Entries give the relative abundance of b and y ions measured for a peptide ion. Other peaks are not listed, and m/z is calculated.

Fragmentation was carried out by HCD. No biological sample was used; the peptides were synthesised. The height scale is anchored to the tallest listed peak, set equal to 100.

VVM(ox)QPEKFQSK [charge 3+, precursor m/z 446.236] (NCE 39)
863.462 | 100 [y7+]
509.272 | 47 [y4+]
234.145 | 42 [y2+]
637.367 | 33 [y5+]
432.235 | 20 [y7++]
147.113 | 18 [y1+]
362.203 | 17 [y3+]
766.409 | 16 [y6+]
199.144 | 14 [b2+]
975.497 | 8 [b8+]
346.180 | 8 [b3+]
474.238 | 6 [b4+]
488.252 | 6 [b8++]
828.428 | 4 [b7+]
569.782 | 4 [y9++]
991.521 | 3 [y8+]
700.333 | 3 [b6+]
319.187 | 1 [y5++]

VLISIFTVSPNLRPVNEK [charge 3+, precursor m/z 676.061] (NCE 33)
213.160 | 100 [b2+]
750.912 | 95 [y13++]
1153.632 | 55 [y10+]
1066.600 | 53 [y9+]
577.320 | 50 [y10++]
677.378 | 49 [y12++]
850.970 | 41 [y15++]
533.804 | 37 [y9++]
626.854 | 29 [y11++]
807.454 | 28 [y14++]
907.512 | 17 [y16++]
1252.701 | 17 [y11+]
413.276 | 16 [b4+]
742.421 | 16 [y6+]
586.320 | 14 [y5+]
326.244 | 12 [b3+]
147.113 | 12 [y1+]
1353.749 | 11 [y12+]
390.198 | 10 [y3+]
1500.817 | 4 [y13+]
276.155 | 4 [y2+]
969.548 | 4 [y8+]
855.505 | 3 [y7+]
964.054 | 2 [y17++]
485.277 | 1 [y8++]
526.360 | 1 [b5+]
769.459 | 1 [b14++]

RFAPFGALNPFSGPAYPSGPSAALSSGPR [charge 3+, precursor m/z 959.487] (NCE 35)
1183.607 | 100 [y13+]
974.521 | 46 [b9+]
999.522 | 18 [y11+]
592.307 | 17 [y13++]
1086.554 | 15 [y12+]
942.500 | 15 [y10+]
1362.695 | 14 [b13+]
747.394 | 13 [b7+]
860.478 | 11 [b8+]
687.378 | 10 [y7+]
503.257 | 10 [y5+]
1346.670 | 9 [y14+]
375.214 | 9 [b3+]
616.341 | 8 [y6+]
673.839 | 7 [y14++]
1305.674 | 7 [b12+]
1218.642 | 6 [b11+]
758.416 | 6 [y8+]
845.448 | 5 [y9+]
175.119 | 5 [y1+]
536.290 | 5 [b10++]
329.193 | 5 [y3+]
416.225 | 5 [y4+]
1514.760 | 4 [y16+]
676.357 | 4 [b6+]
487.764 | 4 [b9++]
619.335 | 3 [b5+]
653.341 | 3 [b12++]
1571.781 | 3 [y17+]
1693.849 | 3 [b16+]
1417.707 | 3 [y15+]
730.378 | 3 [b14++]
471.754 | 2 [y10++]
430.742 | 2 [b8++]
272.172 | 2 [y2+]
757.884 | 2 [y16++]
500.265 | 2 [y11++]
1658.813 | 2 [y18+]
374.200 | 1 [b7++]
786.394 | 1 [y17++]
1071.573 | 1 [b10+]
609.825 | 1 [b11++]
765.896 | 1 [b15++]

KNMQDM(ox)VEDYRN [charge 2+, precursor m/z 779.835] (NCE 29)
452.225 | 100 [y3+]
1107.445 | 33 [b9+]
696.295 | 19 [y5+]
617.271 | 18 [b5+]
567.252 | 15 [y4+]
1057.426 | 13 [y8+]
713.808 | 13 [b11++]
795.363 | 12 [y6+]
1316.525 | 11 [y10+]
942.399 | 10 [y7+]
1185.484 | 9 [y9+]
243.145 | 9 [b2+]
1430.568 | 7 [y11+]
374.186 | 6 [b3+]
992.418 | 6 [b8+]
289.162 | 5 [y2+]
715.787 | 5 [y11++]
863.375 | 5 [b7+]
658.766 | 4 [y10++]
593.246 | 3 [y9++]
133.061 | 3 [y1+]
764.307 | 3 [b6+]
502.244 | 2 [b4+]

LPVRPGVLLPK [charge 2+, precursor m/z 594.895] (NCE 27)
244.166 | 100 [y2+]
945.624 | 94 [b9+]
832.540 | 19 [b8+]
538.353 | 11 [y10++]
416.774 | 10 [b8++]
473.316 | 9 [b9++]
147.113 | 6 [y1+]
357.250 | 6 [y3+]
719.456 | 5 [b7+]
466.314 | 3 [b4+]
723.476 | 2 [y7+]
521.842 | 2 [b10++]
360.232 | 2 [b7++]
470.334 | 2 [y4+]
211.144 | 1 [b2+]
879.577 | 1 [y8+]
978.646 | 1 [y9+]

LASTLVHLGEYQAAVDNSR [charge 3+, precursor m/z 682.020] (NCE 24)
930.466 | 100 [y17++]
732.363 | 62 [y7+]
661.326 | 58 [y6+]
590.289 | 41 [y5+]
185.128 | 32 [b2+]
491.221 | 26 [y4+]
656.848 | 22 [b12++]
692.367 | 22 [b13++]
965.984 | 22 [y18++]
779.884 | 16 [y14++]
1021.568 | 13 [b10+]
730.350 | 13 [y13++]
836.426 | 12 [y15++]
886.950 | 12 [y16++]
1184.631 | 11 [b11+]
860.422 | 9 [y8+]
727.886 | 7 [b14++]
376.194 | 6 [y3+]
592.819 | 6 [b11++]
1209.549 | 5 [y11+]
430.715 | 5 [y8++]
272.160 | 5 [b3+]
1312.690 | 4 [b12+]
512.246 | 4 [y9++]
1023.485 | 4 [y9+]
366.685 | 4 [y7++]
486.292 | 3 [b5+]
295.648 | 3 [y5++]
722.420 | 3 [b7+]
331.167 | 3 [y6++]
1383.727 | 3 [b13+]
835.504 | 2 [b8+]
1322.634 | 2 [y12+]
661.820 | 2 [y12++]
373.208 | 2 [b4+]
262.151 | 2 [y2+]
892.525 | 2 [b9+]
1454.764 | 2 [b14+]
511.287 | 1 [b10++]
585.361 | 1 [b6+]
777.420 | 1 [b15++]
1459.692 | 1 [y13+]
1152.528 | 1 [y10+]

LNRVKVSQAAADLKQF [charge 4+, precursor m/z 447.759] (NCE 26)
498.801 | 100 [b9++]
463.283 | 45 [b8++]
534.320 | 33 [b10++]
627.352 | 23 [b12++]
535.324 | 23 [y4+]
422.240 | 23 [y3+]
721.388 | 22 [y6+]
166.086 | 22 [y1+]
650.351 | 21 [y5+]
309.191 | 13 [b8+++]
294.145 | 10 [y2+]
483.304 | 9 [b4+]
541.649 | 8 [b15+++]
569.838 | 7 [b11++]
332.870 | 7 [b9+++]
747.941 | 5 [b14++]
384.235 | 4 [b3+]
683.894 | 4 [b13++]
361.198 | 4 [y6++]
710.467 | 3 [b6+]
611.399 | 3 [b5+]
268.166 | 3 [y4++]
325.679 | 3 [y5++]
356.549 | 2 [b10+++]
792.425 | 2 [y7+]
228.134 | 2 [b2+]
399.253 | 2 [b7++]
355.737 | 1 [b6++]
396.716 | 1 [y7++]
380.228 | 1 [b11+++]
925.558 | 1 [b8+]
589.314 | 1 [y11++]
306.203 | 1 [b5++]

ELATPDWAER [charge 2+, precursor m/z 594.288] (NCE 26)
773.358 | 100 [y6+]
945.442 | 33 [y8+]
387.182 | 27 [y6++]
874.405 | 19 [y7+]
243.134 | 15 [b2+]
437.706 | 10 [y7++]
561.278 | 9 [y4+]
314.171 | 8 [b3+]
415.219 | 6 [b4+]
375.199 | 4 [y3+]
676.305 | 4 [y5+]
175.119 | 2 [y1+]
304.162 | 1 [y2+]
1058.526 | 1 [y9+]
473.225 | 1 [y8++]

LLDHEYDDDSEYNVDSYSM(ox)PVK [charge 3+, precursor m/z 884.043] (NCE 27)
942.424 | 100 [y8+]
1332.523 | 67 [b11+]
343.234 | 42 [y3+]
827.397 | 35 [y7+]
1041.492 | 29 [y9+]
1155.535 | 25 [y10+]
577.301 | 24 [y5+]
854.852 | 20 [b14++]
740.365 | 19 [y6+]
1116.448 | 18 [b9+]
1203.480 | 15 [b10+]
666.765 | 14 [b11++]
147.113 | 13 [y1+]
1495.586 | 13 [b12+]
805.318 | 12 [b13++]
771.367 | 11 [b6+]
558.728 | 11 [b9++]
608.304 | 10 [b5+]
886.394 | 10 [b7+]
602.244 | 9 [b10++]
1609.629 | 9 [b13+]
1318.598 | 8 [y11+]
490.269 | 8 [y4+]
1001.421 | 7 [b8+]
748.297 | 7 [b12++]
659.803 | 4 [y11++]
479.261 | 3 [b4+]

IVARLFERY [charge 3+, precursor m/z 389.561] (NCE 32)
527.296 | 100 [y8++]
477.761 | 60 [y7++]
727.377 | 15 [y5+]
614.293 | 10 [y4+]
338.182 | 8 [y2+]
182.081 | 5 [y1+]
467.225 | 4 [y3+]
213.160 | 2 [b2+]
442.243 | 2 [y6++]
440.298 | 1 [b4+]

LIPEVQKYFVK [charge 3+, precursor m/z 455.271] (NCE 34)
569.319 | 100 [y9++]
812.466 | 61 [y6+]
147.113 | 48 [y1+]
227.175 | 33 [b2+]
911.535 | 30 [y7+]
197.128 | 21 [y3++]
246.181 | 18 [y2+]
556.313 | 17 [y4+]
1040.578 | 17 [y8+]
684.408 | 13 [y5+]
393.250 | 13 [y3+]
456.271 | 9 [y7++]

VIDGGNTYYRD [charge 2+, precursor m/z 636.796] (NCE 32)
1060.433 | 100 [y9+]
945.406 | 24 [y8+]
213.160 | 15 [b2+]
616.273 | 8 [y4+]
717.320 | 7 [y5+]
587.262 | 6 [y10++]
453.209 | 6 [y3+]
888.385 | 6 [y7+]
1173.517 | 5 [y10+]
290.146 | 3 [y2+]
831.363 | 3 [y6+]
530.720 | 1 [y9++]
328.187 | 1 [b3+]
134.045 | 1 [y1+]

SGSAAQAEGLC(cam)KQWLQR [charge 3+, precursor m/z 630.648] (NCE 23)
794.407 | 100 [y13++]
758.888 | 78 [y12++]
694.859 | 52 [y11++]
829.925 | 43 [y14++]
873.441 | 29 [y15++]
659.340 | 20 [y10++]
232.093 | 17 [b3+]
594.819 | 14 [y9++]
374.167 | 14 [b5+]
145.061 | 14 [b2+]
303.130 | 10 [b4+]
901.952 | 6 [y16++]
502.226 | 5 [b6+]
602.341 | 5 [y4+]
509.766 | 4 [y7++]
416.262 | 3 [y3+]
730.399 | 3 [y5+]
573.263 | 3 [b7+]
644.801 | 2 [b13++]
429.751 | 2 [y6++]
303.178 | 2 [y2+]
175.119 | 2 [y1+]
566.308 | 1 [y8++]
702.305 | 1 [b8+]
737.841 | 1 [b14++]
1018.525 | 1 [y7+]
872.411 | 1 [b10+]
1188.631 | 1 [y9+]
858.494 | 1 [y6+]
1032.442 | 1 [b11+]
365.703 | 1 [y5++]
1388.710 | 1 [y11+]
301.674 | 1 [y4++]